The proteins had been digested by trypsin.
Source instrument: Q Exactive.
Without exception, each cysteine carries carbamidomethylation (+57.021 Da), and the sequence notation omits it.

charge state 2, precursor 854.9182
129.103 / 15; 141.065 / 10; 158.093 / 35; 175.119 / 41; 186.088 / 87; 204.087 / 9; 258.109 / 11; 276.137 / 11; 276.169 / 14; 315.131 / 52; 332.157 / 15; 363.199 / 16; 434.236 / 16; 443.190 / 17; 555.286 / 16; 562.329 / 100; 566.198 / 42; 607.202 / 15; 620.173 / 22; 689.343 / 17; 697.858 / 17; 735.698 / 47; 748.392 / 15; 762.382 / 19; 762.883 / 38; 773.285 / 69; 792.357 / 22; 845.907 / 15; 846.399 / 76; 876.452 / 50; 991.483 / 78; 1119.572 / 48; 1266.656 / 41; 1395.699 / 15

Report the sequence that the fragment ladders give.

The neutral mass is 1707.822 Da for the 2+ precursor at m/z 854.9182.

Reading from the C-terminal end, the y series starts at water plus a proton (19.018):
y1 175.119: +156.101 = R
y2 276.169: +101.050 = T
y3 363.199: +87.030 = S
y4 434.236: +71.037 = A
y5 562.329: +128.093 = K
y? 748.392: +186.063 = a gap that may be W, or A + D, or E + G (this step gives no order)
y? 876.452: +128.060 = Q
y? 991.483: +115.031 = D
y? 1119.572: +128.089 = K
y? 1266.656: +147.084 = F
Final y -> MH+: 442.17 = a gap, not read here

In the b series, reading runs from the N-terminus and begins at a proton (1.007):
b2 186.088: +185.081 = a gap that may be A + N, or G + Q (this step gives no order)
b3 315.131: +129.043 = E
b4 443.190: +128.059 = Q

Sequence with mass gaps: [gap 185.081]EQFKDQ[gap 186.063]KASTR.

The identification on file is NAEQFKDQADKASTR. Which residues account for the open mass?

- NA: calculated 185.080, observed 185.081
- AD: calculated 186.064, observed 186.063
Its calculated mass is 1707.818 Da, and the precursor gives 1707.822.

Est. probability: 0.99
Matched peaks: a2 (158.09); y1 (175.12); b2 (186.09); int EQ (258.11); int QF (276.14); y2 (276.17); b3 (315.13); y3 (363.20); y4 (434.24); b4 (443.19); y5 (562.33); y12-NH3²⁺ (689.34); y12²⁺ (697.86); y7 (748.39); y13²⁺ (762.38); prec-H2O²⁺ (845.91); prec-NH3²⁺ (846.40); y8 (876.45); y9 (991.48); y10 (1119.57); y11 (1266.66)